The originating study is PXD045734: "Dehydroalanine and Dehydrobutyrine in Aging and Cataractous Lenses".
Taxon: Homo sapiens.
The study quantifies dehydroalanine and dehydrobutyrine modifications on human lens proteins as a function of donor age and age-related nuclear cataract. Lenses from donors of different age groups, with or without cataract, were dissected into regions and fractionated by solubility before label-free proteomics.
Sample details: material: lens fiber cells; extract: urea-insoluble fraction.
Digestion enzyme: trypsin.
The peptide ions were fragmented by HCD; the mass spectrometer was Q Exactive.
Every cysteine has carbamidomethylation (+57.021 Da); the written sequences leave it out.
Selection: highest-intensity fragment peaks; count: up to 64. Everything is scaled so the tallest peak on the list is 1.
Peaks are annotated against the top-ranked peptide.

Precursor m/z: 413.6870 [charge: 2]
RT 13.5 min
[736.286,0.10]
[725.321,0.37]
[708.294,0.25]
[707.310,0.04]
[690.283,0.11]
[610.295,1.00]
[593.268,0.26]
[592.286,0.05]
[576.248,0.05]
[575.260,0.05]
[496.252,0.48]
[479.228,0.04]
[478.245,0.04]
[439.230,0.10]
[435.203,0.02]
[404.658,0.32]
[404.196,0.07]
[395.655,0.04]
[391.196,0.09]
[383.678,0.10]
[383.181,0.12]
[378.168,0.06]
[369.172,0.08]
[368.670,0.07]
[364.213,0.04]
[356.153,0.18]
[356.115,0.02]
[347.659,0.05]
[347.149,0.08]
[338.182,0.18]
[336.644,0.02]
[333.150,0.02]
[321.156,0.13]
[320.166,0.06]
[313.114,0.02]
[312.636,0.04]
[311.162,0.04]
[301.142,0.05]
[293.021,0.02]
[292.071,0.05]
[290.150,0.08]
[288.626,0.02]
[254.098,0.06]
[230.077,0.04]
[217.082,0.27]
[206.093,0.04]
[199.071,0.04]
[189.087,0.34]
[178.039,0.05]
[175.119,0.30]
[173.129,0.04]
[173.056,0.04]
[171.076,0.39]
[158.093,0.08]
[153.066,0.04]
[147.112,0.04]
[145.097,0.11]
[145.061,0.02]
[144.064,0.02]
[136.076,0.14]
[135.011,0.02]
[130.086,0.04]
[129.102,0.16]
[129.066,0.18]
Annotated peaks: 136.08 is immonium Y, 158.09 is y1-NH3, 175.12 is y1, 189.09 is a2, 199.07 is b2-H2O, 217.08 is b2, 230.08 is int DN, 313.11 is b3-H2O, 321.16 is y2-NH3, 338.18 is y2, 439.23 is y3, 478.25 is y4-H2O, 479.23 is y4-NH3, 496.25 is y4, 592.29 is y5-H2O, 593.27 is y5-NH3, 610.30 is y5, 707.31 is y6-H2O, 708.29 is y6-NH3, 725.32 is y6
Leading candidate: TDNGTYR
Chance of being right: 0.99
PTMs: none
Monoisotopic mass: 825.3617 Da
Precursor mass error: -2.7 ppm
Backbone bonds with an ion: 6 of 6
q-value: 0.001